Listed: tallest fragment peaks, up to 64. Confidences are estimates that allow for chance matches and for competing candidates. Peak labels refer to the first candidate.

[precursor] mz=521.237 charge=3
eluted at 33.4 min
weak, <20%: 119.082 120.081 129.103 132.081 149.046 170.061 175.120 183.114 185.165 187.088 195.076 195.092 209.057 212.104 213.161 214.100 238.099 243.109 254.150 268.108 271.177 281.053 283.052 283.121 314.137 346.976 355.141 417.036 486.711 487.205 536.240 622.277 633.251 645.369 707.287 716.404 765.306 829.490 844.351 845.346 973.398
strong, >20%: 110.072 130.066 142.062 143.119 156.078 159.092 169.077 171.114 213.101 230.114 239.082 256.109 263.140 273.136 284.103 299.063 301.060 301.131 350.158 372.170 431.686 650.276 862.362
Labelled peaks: {"imm H": 110.072, "AV-CO internal": 143.119, "y1": 156.078, "imm W": 159.092, "AV internal": 171.114, "TQ-H2O internal": 212.104, "y2": 213.101, "TQ internal": 230.114, "a2": 273.136, "b2-H2O": 283.121, "b2-NH3": 284.103, "b2": 301.131, "y3": 350.158, "b3-NH3": 355.141, "b3": 372.170, "y7^2+": 431.686, "y8-H2O^2+": 486.711, "y8-NH3^2+": 487.205, "y4": 536.240, "y5-NH3": 633.251, "y5": 650.276, "y6": 765.306, "y7-H2O": 844.351, "y7-NH3": 845.346, "y7": 862.362, "y8-NH3": 973.398}
Candidate: NWAVTQPDNWHGH
How sure: very high, 98%
Other candidates: none in contention
Calculated monoisotopic mass: 1560.6858 Da
Protein match: Asialoglycoprotein receptor 2 (ASGR2, P07307)
Protein's organism: Homo sapiens
Measured neutral mass: 1560.689 Da
Order not fixed by the main ion series: N1-W2, V4-Q6

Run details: In terms of species, the sample is from Homo sapiens. Fragmentation: HCD.